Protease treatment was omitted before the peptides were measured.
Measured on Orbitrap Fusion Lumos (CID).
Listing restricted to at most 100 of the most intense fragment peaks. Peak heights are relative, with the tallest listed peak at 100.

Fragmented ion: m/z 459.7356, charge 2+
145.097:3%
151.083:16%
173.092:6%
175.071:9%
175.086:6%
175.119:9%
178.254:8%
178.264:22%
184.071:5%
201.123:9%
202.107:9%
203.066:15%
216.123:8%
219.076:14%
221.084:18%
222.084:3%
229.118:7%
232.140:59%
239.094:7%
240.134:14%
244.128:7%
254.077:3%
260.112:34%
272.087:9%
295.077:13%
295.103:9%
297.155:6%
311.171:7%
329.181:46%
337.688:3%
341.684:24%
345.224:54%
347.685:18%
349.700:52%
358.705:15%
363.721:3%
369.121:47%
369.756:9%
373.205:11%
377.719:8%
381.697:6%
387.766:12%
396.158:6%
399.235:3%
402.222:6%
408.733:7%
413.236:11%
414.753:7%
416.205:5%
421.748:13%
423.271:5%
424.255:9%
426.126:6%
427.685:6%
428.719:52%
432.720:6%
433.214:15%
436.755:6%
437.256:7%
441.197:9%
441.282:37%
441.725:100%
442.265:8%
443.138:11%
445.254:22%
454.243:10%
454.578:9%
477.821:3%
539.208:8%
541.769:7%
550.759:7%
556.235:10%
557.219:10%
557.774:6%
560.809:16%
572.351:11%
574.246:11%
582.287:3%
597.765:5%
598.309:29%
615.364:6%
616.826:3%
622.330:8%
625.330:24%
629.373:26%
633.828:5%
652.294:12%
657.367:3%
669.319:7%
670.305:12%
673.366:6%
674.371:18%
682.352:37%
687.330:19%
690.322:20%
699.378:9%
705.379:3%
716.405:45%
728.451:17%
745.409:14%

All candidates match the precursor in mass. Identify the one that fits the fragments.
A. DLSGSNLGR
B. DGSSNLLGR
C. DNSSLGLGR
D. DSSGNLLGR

D - DSSGNLLGR. b and y ions matched: 7 for A, 7 for B, 6 for C and 11 for D.

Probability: 0.99
Interpreted peaks: 232.140 is y2, 345.224 is y3, 349.700 is y7-H2O^2, 716.405 is y7, 441.282 is y4-NH3, 629.373 is y6, 687.330 is b7, 358.705 is y7^2, 203.066 is b2, 670.305 is b7-NH3, 574.246 is b6, 572.351 is y5, 557.219 is b6-NH3, 556.235 is b6-H2O, 272.087 is b3-H2O, 175.119 is y1, 699.378 is y7-NH3, 175.071 is a2, 669.319 is b7-H2O, 402.222 is y8^2